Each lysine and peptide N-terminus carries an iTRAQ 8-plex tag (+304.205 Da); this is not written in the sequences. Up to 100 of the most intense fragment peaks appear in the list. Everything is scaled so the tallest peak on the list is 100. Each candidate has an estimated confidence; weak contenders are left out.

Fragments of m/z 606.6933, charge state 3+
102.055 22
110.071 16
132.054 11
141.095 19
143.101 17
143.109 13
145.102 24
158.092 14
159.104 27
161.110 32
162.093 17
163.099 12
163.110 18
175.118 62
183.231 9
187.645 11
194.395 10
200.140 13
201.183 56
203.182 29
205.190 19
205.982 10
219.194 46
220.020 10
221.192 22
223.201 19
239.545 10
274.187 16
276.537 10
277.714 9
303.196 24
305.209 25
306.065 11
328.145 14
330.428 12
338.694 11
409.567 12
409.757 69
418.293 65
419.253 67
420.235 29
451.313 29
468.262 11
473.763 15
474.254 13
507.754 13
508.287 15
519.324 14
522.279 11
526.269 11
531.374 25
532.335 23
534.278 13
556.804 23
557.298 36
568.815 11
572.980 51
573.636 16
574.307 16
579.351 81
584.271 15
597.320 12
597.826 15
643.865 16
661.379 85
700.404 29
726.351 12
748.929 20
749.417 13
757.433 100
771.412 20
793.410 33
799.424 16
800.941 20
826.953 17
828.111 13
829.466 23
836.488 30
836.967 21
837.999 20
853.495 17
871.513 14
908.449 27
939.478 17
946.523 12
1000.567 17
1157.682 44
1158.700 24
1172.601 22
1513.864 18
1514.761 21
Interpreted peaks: 661.379 -> b3+, 579.351 -> y8++, 409.757 -> y5++, 419.253 -> b1+, 1157.682 -> y8+, 700.404 -> y10++, 451.313 -> y1+, 305.209 -> tag ion, 303.196 -> y3++, 532.335 -> b2+, 102.055 -> immonium E, 1000.567 -> b6+, 853.495 -> b5-H2O+, 643.865 -> y9++, 871.513 -> b5+
Candidates, best first:
#1 NLEPIEGRPGK (prob. 99%)
PTMs: only the fixed ones
Formula: C66[13C]14H136N22[15N]2O23
Bond coverage: 7 of 10

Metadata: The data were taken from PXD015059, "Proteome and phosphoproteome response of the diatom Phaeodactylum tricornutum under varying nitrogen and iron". Taxonomy: Phaeodactylum tricornutum. Conditions of this sample: material: cells. Proteins were subjected to digestion with trypsin. Spectra were acquired on LTQ Orbitrap Velos.